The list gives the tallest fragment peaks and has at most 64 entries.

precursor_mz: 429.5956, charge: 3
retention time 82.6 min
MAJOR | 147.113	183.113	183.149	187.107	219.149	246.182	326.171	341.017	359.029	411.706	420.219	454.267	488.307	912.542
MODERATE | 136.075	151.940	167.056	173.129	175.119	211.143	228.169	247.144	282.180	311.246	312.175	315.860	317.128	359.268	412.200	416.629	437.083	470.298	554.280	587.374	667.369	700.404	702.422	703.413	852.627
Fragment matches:
| m/z | ion |
|---|---|
| 147.11 | y1+ +K |
| 246.18 | y2+ +V |
| 359.27 | y3+ +L |
| 488.31 | y4+ +E |
| 587.37 | y5+ +V |
| 912.54 | y8+ +PLD |
| 247.14 | b2+ +FV |
| 700.40 | b6+ |
| 228.17 | y2-H2O+ |
| 470.30 | y4-H2O+ |
| 219.15 | a2+ |
| 326.17 | int. PLD |
| 454.27 | int. KPLD |
| 554.28 | int. PLDVE |
| 667.37 | int. PLDVEL |
Putative peptide: FVKPLDVELVK
Estimated confidence: near certain
PTMs: none
Chemical formula: C62H103N13O16
Matched intensity: 47%
Bond coverage: 7 of 10
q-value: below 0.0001
Protein match: 1-deoxy-D-xylulose-5-phosphate synthase (dxs, Q1LK34)
Order not shown by the fragments: F1-V2, P4-D6

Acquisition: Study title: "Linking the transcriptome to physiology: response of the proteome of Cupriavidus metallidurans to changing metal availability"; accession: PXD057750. The sample was obtained from Cupriavidus metallidurans CH34. Sample conditions: medium: Tris-buffered mineral salt medium with sodium gluconate. Protease: trypsin. How were the spectra acquired? On Orbitrap Exploris 480, using HCD.